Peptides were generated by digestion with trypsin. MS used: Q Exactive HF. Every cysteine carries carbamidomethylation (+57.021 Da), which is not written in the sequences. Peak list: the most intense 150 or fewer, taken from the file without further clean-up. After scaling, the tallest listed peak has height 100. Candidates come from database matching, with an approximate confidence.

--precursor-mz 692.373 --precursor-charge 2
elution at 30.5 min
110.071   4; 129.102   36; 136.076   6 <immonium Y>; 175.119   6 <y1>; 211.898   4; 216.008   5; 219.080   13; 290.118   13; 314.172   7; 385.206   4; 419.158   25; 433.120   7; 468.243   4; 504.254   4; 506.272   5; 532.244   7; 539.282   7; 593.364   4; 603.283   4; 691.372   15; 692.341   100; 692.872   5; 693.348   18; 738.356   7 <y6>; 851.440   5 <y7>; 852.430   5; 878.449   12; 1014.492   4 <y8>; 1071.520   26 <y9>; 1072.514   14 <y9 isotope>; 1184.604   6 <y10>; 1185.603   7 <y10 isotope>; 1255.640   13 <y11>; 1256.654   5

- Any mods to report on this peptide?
  None.

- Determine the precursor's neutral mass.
  1382.731 Da, obtained as 2 × (m/z − 1.00728).

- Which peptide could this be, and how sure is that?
  KAIGYLNTGYQR
Reliability: 99%
Runners-up: none in contention

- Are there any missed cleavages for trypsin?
  Yes, 1; the enzyme did not cut after K1.

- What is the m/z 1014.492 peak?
  m/z 1014.492 represents y8, namely the last 8 residues (YLNTGYQR), charge 1+.

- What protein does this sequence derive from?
  Alpha-2-macroglobulin (A2M, P01023), residues 1003 to 1014.

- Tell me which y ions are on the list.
  y1, y6, y7, y8, y9, y10 and y11.